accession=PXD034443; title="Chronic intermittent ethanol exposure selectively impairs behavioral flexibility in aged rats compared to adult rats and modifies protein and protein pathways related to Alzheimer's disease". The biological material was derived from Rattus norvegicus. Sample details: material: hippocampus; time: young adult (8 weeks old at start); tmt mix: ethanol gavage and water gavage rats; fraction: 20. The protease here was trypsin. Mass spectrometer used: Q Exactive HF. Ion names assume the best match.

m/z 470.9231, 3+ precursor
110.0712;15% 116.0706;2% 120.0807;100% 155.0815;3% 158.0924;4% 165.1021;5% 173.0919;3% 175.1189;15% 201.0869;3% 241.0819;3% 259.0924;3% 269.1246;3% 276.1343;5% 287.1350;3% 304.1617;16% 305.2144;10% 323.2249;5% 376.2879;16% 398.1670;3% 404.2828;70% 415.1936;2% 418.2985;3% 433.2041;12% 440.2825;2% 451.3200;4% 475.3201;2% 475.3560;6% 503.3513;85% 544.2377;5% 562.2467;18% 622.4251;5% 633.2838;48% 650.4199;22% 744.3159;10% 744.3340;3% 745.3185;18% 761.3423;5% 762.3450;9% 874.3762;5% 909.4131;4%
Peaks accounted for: y1 +R at 175.12; y2 +E at 304.16; y3 +E at 433.20; y4 +E at 562.25; y5 +A at 633.28; y6 +Q at 761.34; b1 +(+304.21)-V at 404.28; b2 +V at 503.35; b3 +F at 650.42; y1-NH3 at 158.09; y2-NH3 at 287.14; y3-H2O at 415.19; y4-H2O at 544.24; y6-NH3 at 744.32; a1 at 376.29; a2 at 475.36; a3 at 622.43; AE-CO internal at 173.09; AE internal at 201.09; EE-H2O internal at 241.08; EE internal at 259.09; FQ internal at 276.13; imm(F) at 120.08; whole tag at 305.21
Best hit: (+304.21)-VVFQAEEER
Chance of being right: 0.99
Theoretical neutral mass: 1409.7475 Da; Mass error: -0.0 ppm; Matched intensity: 84%; Cleavages seen: 8 of 8; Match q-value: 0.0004; From protein: Unconventional myosin-Va (Myo5a, Q9QYF3); Protein positions: 249-257; Precursor neutral mass: 1409.747 Da; Residues the ladder does not order: none